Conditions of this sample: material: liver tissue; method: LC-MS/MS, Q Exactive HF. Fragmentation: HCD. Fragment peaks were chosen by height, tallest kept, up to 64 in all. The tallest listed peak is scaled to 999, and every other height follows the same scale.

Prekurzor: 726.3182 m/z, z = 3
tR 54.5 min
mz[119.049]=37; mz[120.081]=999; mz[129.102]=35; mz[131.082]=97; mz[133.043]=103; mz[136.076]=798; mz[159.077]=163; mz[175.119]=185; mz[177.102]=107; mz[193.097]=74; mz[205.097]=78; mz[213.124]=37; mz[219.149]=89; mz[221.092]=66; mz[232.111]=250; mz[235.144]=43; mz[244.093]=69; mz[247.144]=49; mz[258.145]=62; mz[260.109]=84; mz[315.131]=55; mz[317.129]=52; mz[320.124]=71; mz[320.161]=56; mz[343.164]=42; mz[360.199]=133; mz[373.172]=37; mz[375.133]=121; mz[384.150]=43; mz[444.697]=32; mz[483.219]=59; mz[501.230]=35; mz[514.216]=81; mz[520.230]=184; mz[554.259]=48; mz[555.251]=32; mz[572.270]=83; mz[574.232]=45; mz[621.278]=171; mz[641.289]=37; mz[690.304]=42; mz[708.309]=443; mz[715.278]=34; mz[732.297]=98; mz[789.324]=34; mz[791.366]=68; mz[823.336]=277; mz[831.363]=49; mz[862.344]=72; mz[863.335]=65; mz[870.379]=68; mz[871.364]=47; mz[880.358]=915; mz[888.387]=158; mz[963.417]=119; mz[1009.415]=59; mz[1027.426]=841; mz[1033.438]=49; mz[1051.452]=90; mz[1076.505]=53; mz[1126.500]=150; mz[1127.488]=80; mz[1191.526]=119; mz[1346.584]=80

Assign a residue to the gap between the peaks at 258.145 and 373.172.
The spacing comes out at 115.027. That corresponds to aspartate (D), residue mass 115.027.

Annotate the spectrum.
ion	m/z
y_1	175.12
y_3	360.20
y_4	520.23
y_5	621.28
y_6	708.31
y_7	823.34
y_8	880.36
y_9	1027.43
y_9++	514.22
y_10	1126.50
y_12	1346.58
b_2	159.08
b_3	258.15
b_4	373.17
b_5	501.23
b_6	572.27
b_7	732.30
b_8	831.36
b_9	888.39
b_10	1051.45
y_6-H2O	690.30
y_8-H2O	862.34
y_8-NH3	863.34
y_9-H2O	1009.42
b_5-H2O	483.22
b_6-H2O	554.26
b_7-NH3	715.28
b_9-H2O	870.38
b_9-NH3	871.36
b_10-H2O	1033.44
a_2	131.08
internal-FG-CO	177.10
internal-GY-CO	193.10
internal-FG	205.10
internal-VF-CO	219.15
internal-GY	221.09
internal-DQ	244.09
internal-VF	247.14
internal-DQA	315.13
internal-C(+57.02)VG	317.13
internal-FGD	320.12
internal-VGY	320.16
immonium F	120.08
immonium C(cam)	133.04
immonium Y	136.08

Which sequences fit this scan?
* SAVDQAC(+57.02)VGYVFGDSTC(+57.02)GQR (prob. 0.99)
Probably mixed in: C(+57.02)VDLGDWEATER/2 at m/z 725.82, with b_2 260.11, b_3 375.13, y_6 791.37, y_8 963.42, y_9 1076.51, y_10 1191.53